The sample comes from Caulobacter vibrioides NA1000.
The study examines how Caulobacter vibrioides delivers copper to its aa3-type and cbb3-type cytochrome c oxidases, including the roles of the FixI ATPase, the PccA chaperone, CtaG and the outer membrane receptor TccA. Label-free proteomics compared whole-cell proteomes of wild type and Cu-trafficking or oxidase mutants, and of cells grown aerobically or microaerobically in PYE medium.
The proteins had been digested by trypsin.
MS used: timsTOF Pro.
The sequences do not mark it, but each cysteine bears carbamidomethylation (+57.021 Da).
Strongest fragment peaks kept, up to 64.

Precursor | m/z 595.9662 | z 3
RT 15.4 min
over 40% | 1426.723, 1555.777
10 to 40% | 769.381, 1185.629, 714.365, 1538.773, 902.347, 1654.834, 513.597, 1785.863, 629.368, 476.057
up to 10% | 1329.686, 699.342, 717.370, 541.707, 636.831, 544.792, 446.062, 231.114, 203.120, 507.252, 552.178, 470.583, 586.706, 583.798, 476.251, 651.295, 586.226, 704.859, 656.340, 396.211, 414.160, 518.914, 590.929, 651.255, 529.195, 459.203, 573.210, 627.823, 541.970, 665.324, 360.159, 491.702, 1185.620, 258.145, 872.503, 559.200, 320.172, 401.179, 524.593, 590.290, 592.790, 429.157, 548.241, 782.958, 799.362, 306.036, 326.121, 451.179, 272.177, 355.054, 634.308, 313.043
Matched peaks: 629.37 [y(5)]; 872.50 [y(7)]; 544.79 [y(9)²⁺]; 1185.62 [y(10)]; 636.83 [y(11)²⁺]; 1329.69 [y(12)]; 1426.72 [y(13)]; 476.25 [y(13)³⁺]; 1555.78 [y(14)]; 1654.83 [y(15)]; 231.11 [b(2)]; 360.16 [b(3)]; 627.82 [y(11)-H2O²⁺]; 656.34 [y(12)-H2O²⁺]; 704.86 [y(13)-H2O²⁺]; 1538.77 [y(14)-NH3]; 769.38 [y(14)-H2O²⁺]; 203.12 [a(2)]; 590.29 [precursor-NH3³⁺]
Assignment: MVEPGSPSEDKTQKPR (prob. 99%)
Formula: C74H124N22O27S
Monoisotopic mass: 1784.8727 Da
Precursor error: +2.3 ppm
Source protein: histidine kinase (cenK, A0A0H3C509)
Protein positions: 1-16
Order taken from the database: S8-E9, D10-K11, T12-R16